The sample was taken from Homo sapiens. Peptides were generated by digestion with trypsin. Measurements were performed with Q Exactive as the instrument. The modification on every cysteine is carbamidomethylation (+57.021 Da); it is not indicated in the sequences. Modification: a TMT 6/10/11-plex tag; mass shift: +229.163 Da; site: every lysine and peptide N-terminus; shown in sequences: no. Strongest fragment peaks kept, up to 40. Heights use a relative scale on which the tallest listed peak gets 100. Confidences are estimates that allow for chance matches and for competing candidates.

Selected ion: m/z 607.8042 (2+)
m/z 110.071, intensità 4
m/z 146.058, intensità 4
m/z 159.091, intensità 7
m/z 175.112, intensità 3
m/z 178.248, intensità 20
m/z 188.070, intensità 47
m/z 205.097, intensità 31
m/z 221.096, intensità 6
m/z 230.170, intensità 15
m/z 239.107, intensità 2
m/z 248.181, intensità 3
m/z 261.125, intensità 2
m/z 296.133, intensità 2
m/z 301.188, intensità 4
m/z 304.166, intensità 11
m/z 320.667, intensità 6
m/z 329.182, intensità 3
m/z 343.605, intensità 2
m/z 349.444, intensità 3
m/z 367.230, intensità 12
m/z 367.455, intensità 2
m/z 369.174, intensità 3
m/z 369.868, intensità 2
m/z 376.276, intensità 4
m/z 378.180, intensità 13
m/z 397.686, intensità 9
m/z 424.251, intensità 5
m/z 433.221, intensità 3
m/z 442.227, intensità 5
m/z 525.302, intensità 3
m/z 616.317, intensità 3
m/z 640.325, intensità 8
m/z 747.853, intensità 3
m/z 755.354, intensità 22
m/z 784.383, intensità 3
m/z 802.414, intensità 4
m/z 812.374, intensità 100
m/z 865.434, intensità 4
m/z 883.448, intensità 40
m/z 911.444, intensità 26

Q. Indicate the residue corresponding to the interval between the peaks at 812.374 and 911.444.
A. Gap of 99.070 observed, consistent with residue mass 99.068 for valine (V).

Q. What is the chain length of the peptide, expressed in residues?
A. A total of 9 residues.

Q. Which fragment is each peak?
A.
812.374,b6
883.448,a7
205.097,y1
911.444,b7
755.354,b5
230.170,intact tag
378.180,b5^2
367.230,b1
304.166,y2
397.686,b6-H2O^2
640.325,b4
159.091,immonium W
320.667,b4^2
424.251,b2
110.071,immonium H
369.174,b5-H2O^2
525.302,b3
784.383,a6

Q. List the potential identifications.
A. {"HGTDDGVVW": "99%"}

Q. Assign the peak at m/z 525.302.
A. The peak at m/z 525.302 is the ion b3, which here means the first 3 residues (HGT), charge 1+.

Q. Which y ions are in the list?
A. y1 and y2.

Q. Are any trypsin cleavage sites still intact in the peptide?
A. No.

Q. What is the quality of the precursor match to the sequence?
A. m/z calculated: 607.8038. Resulting error: +0.7 ppm.